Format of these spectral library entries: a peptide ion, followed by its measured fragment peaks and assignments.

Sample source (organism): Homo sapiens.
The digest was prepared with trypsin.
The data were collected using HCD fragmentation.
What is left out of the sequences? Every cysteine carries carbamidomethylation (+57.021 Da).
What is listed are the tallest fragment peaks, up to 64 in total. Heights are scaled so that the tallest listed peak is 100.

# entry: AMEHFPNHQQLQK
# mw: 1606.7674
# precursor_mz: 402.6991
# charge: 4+
idx	Product m/z	intensity	ion
1	110.072	88	imm. H
2	120.081	46	imm. F
3	127.087	100
4	129.102	62	y1-H2O
5	130.086	33	y1-NH3
6	136.076	10
7	147.113	28	y1
8	169.134	8
9	175.090	30	a2
10	175.119	9
11	176.082	11
12	188.074	11
13	212.103	10	internal PN
14	221.103	34
15	233.095	12
16	239.114	8	internal EH-CO
17	240.134	13
18	249.098	87	internal EH-H2O
19	257.139	19	internal HF-CO
20	257.162	10	y2-H2O
21	258.145	25	y2-NH3
22	263.167	25
23	267.109	31	internal EH
24	275.171	8	y2
25	285.135	40	internal HF
26	349.161	10	internal PNH
27	353.180	9
28	380.139	9	internal MEH-H2O
29	388.256	11	y3
30	391.219	16	y6++
31	396.167	27
32	398.149	28	internal MEH
33	414.176	23	b7++
34	420.547	13
35	426.223	12	y10+++
36	445.206	18	b11+++
37	453.232	8
38	457.558	11
39	463.234	12
40	469.185	8	b4
41	479.743	9
42	487.760	8
43	488.256	20	y8-NH3++
44	496.767	45	y8++
45	498.302	8	y4-H2O
46	499.287	13	y4-NH3
47	500.724	14
48	512.920	9	y12+++
49	513.254	10	y12+++ isotope
50	516.314	10	y4
51	517.224	9
52	545.217	10	internal MEHF
53	561.791	8	y9-NH3++
54	562.289	9	y9-NH3++ isotope
55	570.304	31	y9++
56	575.249	16
57	588.252	14
58	605.280	10	internal PNHQQ
59	627.347	19	y5-NH3
60	631.791	7
61	644.370	15	y5
62	718.357	12	internal PNHQQL
63	781.441	15	y6
64	992.529	18	y8
$$$$
Probability correct: 99%

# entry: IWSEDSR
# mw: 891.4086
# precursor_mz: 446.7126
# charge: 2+
idx	Product m/z	intensity	ion
1	113.108	4
2	130.065	6
3	132.081	6
4	141.102	38
5	149.024	2
6	149.045	2
7	158.094	2	y1-NH3
8	159.092	14	imm. W
9	167.055	2
10	170.060	2
11	175.119	5	y1
12	187.087	8
13	217.082	1	internal SE
14	227.155	2
15	245.125	3	y2-NH3
16	262.151	47	y2
17	272.176	20	a2
18	300.171	9	b2
19	332.110	1	internal SED
20	342.019	2
21	343.015	1
22	359.029	5
23	360.029	11
24	360.150	2	y3-NH3
25	361.027	12
26	372.652	2
27	377.178	7	y3
28	381.656	6	y6-NH3++
29	390.170	1	y6++
30	430.090	1
31	431.087	1
32	506.220	5	y4
33	575.243	3	y5-H2O
34	576.228	2	y5-NH3
35	593.253	100	y5
36	632.263	1
37	644.262	1
38	745.363	2
39	761.322	4	y6-H2O
40	779.332	44	y6
$$$$
Probability correct: 99%

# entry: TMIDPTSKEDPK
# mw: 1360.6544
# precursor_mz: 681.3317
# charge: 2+
idx	Product m/z	intensity	ion
1	120.080	2
2	129.102	11	y1-H2O
3	130.086	1	y1-NH3
4	132.076	2
5	147.112	8	y1
6	157.097	25
7	157.109	2
8	167.055	1
9	175.119	9
10	205.100	46	a2
11	216.134	2	internal SK
12	225.042	5
13	226.154	13	y2-H2O
14	229.118	2	internal ID
15	233.095	45	b2
16	239.095	7
17	244.165	100	y2
18	259.140	4
19	284.010	1
20	286.139	1	internal PTS
21	299.060	2
22	312.166	1
23	316.164	2
24	330.176	2
25	346.178	6	b3
26	360.157	2	internal MID
27	414.233	5	internal PTSK
28	442.232	1	y8-H2O++
29	443.192	1	b4-H2O
30	451.234	7	y8++
31	460.200	2	internal SKED
32	461.204	6	b4
33	488.236	1	y4
34	496.990	1
35	508.747	2	y9++
36	509.992	2
37	525.267	1
38	543.278	1	internal PTSKE
39	544.484	1
40	561.252	2
41	565.288	5	y10++
42	630.809	2	y11++
43	640.292	2
44	658.302	52	internal PTSKED
45	662.359	5
46	663.350	6
47	703.365	4	y6
48	746.337	1	b7
49	755.326	2
50	773.326	20
51	804.407	2	y7
52	883.452	2	y8-H2O
53	886.406	16
54	901.460	49	y8
55	1003.465	2	b9
56	1016.487	27	y9
57	1074.487	1
58	1114.993	1
59	1118.500	47	b10
60	1129.570	17	y10
61	1131.588	1
62	1384.042	1
63	1405.171	2
64	1406.692	1
$$$$
Probability correct: 99%

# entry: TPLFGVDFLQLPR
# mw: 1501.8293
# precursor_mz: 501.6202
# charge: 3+
idx	Product m/z	intensity	ion
1	101.071	8	imm. Q
2	103.054	5
3	112.087	3	imm. R-NH3
4	115.087	4
5	120.081	89	imm. F
6	129.103	3
7	136.075	5
8	136.590	3	y2++
9	158.092	3	y1-NH3
10	169.097	3
11	171.113	7	a2
12	175.119	23	y1
13	183.149	8	internal PL-CO
14	185.128	4
15	195.113	2
16	196.144	3
17	197.129	6
18	199.108	7	b2
19	211.144	10	internal PL
20	212.141	3
21	214.155	4	internal LQ-CO
22	224.139	3
23	233.164	6	internal LF-CO
24	235.107	5	internal DF-CO
25	242.150	6	internal LQ
26	248.155	8
27	252.179	3
28	255.145	26	y2-NH3
29	261.160	3	internal LF
30	263.103	2	internal DF
31	272.124	3	internal GVD
32	272.172	36	y2
33	294.180	4	b3-H2O
34	312.192	12	b3
35	358.213	5	internal PLF
36	368.229	3	y3-NH3
37	385.255	40	y3
38	415.236	5	internal PLFG
39	419.192	8	internal FGVD
40	431.265	3	a4
41	459.258	7	b4
42	486.306	3
43	495.303	11	y4-H2O
44	496.289	25	y4-NH3
45	498.272	3	b5-H2O
46	513.315	100	y4
47	515.311	3
48	516.280	8	b5
49	532.276	2
50	587.357	3	a6
51	591.357	2
52	597.338	3	b6-H2O
53	609.372	4	y5-NH3
54	615.351	6	b6
55	626.398	19	y5
56	629.329	6	internal PLFGVD
57	712.364	3	b7-H2O
58	730.377	32	b7
59	773.465	5	y6
60	849.453	6	a8
61	850.444	2
62	859.435	5	b8-H2O
63	877.442	10	b8
64	888.492	4	y7
$$$$
Probability correct: 99%

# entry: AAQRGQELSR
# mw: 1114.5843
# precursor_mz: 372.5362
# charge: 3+
idx	Product m/z	intensity	ion
1	101.071	8	imm. Q
2	102.056	3	imm. E
3	110.072	4
4	112.087	4	imm. R-NH3
5	115.087	44	a2
6	116.071	3
7	129.102	5
8	130.086	2
9	143.082	16	b2
10	147.113	4
11	158.093	6	y1-NH3
12	173.129	2
13	175.119	20	y1
14	197.129	2
15	200.104	3	internal AQ
16	211.514	2
17	211.526	2
18	217.137	7
19	226.119	7
20	244.130	3	y4-NH3++
21	245.124	6	y2-NH3
22	251.115	3
23	251.149	2
24	258.109	1	internal QE
25	262.152	16	y2
26	268.141	4
27	285.010	3
28	286.010	6
29	355.071	2
30	356.071	6
31	356.206	2	internal AQR
32	357.068	4
33	359.216	4
34	375.235	18	y3
35	414.720	5	y7-NH3++
36	423.233	16	y7++
37	442.253	2
38	469.744	13
39	478.258	19	y8-H2O++
40	478.750	39	y8-NH3++
41	486.269	3	y4-H2O
42	487.263	100	y8++
43	504.278	15	y4
44	505.260	10
45	513.777	4	y9-H2O++
46	514.268	15	y9-NH3++
47	522.781	85	y9++
48	541.284	3
49	571.296	1
50	582.260	1
51	584.326	2	a6
52	599.290	7
53	612.323	3	b6
54	615.312	3	y5-NH3
55	670.328	6
56	672.332	4	y6-NH3
57	689.358	18	y6
58	712.375	2
59	713.372	3	a7
60	741.363	3	b7
61	799.403	3
62	817.417	1
63	828.432	4	y7-NH3
64	870.442	2
$$$$
Probability correct: 99%